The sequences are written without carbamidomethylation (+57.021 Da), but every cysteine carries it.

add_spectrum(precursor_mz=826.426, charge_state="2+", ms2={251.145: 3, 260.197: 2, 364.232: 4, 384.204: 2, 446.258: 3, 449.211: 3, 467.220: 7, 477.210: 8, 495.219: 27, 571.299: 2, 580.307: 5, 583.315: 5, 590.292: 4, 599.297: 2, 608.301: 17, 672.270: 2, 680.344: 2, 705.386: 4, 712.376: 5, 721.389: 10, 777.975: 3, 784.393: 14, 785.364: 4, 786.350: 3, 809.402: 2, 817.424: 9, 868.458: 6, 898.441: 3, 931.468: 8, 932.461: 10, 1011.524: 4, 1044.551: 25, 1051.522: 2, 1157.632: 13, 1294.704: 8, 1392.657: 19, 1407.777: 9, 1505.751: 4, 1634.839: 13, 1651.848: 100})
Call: EDLHILFSNHGEIK - 0.99
Modifications: none
Formula: C74H114N20O23
Matched intensity: 81%
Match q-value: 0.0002
Species: Homo sapiens
Measured neutral mass: 1650.837 Da
Fragment annotation:
260.197 → y2
364.232 → internal-LHI
446.258 → y4
477.210 → b4-18
495.219 → b4
580.307 → a5
583.315 → y5
590.292 → b5-18
608.301 → b5
680.344 → y6-17
721.389 → b6
784.393 → y7
817.424 → p-18^2
868.458 → b7
931.468 → y8
1044.551 → y9
1051.522 → b9-18
1157.632 → y10
1294.704 → y11
1392.657 → b12
1407.777 → y12
1505.751 → b13
1651.848 → p

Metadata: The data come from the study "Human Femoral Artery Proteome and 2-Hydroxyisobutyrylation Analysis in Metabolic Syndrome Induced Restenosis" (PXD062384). In terms of species, the sample is from Homo sapiens. The proteins had been digested by trypsin. These spectra were measured on timsTOF Pro. Charge deconvolution was applied to those fragments whose charge was readable.